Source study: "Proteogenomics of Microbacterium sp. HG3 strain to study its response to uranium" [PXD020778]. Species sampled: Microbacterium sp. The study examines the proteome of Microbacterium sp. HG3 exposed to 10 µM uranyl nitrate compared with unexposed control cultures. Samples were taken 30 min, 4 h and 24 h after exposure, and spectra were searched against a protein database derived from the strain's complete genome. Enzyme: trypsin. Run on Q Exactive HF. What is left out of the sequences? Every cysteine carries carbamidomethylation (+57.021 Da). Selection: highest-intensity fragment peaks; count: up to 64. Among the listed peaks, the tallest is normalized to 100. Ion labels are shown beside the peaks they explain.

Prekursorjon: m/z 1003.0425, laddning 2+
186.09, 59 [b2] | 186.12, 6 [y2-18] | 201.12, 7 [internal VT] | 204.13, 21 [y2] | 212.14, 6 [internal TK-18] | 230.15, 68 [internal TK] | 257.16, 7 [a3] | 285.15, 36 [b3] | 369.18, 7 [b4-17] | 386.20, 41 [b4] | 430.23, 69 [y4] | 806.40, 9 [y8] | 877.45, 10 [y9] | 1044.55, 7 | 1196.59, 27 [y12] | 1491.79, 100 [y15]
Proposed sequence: ANVTKPVVGYVAGFTAPEGK
Confidence in the match: good
Modifications: none | Molecular formula: C92H145N23O27 | Precursor mass error: +1.2 ppm | Explained intensity: 98% | Bonds covered: 9 of 19 | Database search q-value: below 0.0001